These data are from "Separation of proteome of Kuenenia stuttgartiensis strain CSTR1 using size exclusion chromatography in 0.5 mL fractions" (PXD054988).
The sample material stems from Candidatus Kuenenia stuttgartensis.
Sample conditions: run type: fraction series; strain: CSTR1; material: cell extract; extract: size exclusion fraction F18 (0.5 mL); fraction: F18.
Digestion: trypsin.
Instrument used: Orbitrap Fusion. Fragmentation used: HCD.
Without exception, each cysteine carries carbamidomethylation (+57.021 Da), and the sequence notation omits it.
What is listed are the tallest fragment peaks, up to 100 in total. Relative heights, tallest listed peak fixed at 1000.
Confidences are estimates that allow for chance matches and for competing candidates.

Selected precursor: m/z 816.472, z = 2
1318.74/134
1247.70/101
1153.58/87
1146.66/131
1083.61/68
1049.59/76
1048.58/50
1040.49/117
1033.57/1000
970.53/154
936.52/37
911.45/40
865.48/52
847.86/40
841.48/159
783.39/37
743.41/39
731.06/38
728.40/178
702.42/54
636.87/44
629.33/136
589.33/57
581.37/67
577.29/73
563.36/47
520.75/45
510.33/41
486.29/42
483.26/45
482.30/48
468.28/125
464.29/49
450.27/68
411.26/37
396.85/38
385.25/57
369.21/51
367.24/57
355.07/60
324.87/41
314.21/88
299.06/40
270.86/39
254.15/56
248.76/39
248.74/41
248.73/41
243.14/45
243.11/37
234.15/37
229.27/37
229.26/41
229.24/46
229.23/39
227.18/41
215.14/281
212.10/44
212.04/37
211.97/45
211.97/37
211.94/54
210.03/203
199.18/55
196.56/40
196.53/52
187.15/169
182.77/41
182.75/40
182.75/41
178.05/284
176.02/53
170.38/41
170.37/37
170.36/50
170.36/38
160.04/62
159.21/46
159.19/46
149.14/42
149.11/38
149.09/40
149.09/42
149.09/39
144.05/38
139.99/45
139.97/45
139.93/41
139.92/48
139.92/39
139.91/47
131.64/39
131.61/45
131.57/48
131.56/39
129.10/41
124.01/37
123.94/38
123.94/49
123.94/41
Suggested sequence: TLVATLPAYLNALSGK
Est. probability: 99%
Modified residues: none
Calculated mass: 1630.9294 Da
Matched intensity: 35%
Cleavages seen: 9 of 15
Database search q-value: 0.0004
Protein: Protein translocase subunit SecA (secA, Q1PUK6)
Species: Kuenenia stuttgartiensis
Residues whose order the peaks leave open: T1-L2, N11-K16
Marked peaks: y6 = 589.33, y7 = 702.42, y8 = 865.48, y9 = 936.52, y10 = 1033.57, y11 = 1146.66, y12 = 1247.70, y13 = 1318.74, b2 = 215.14, b3 = 314.21, b4 = 385.25, b5 = 486.29, y1-H2O = 129.10, b4-H2O = 367.24, b5-H2O = 468.28, b6-H2O = 581.37, a2 = 187.15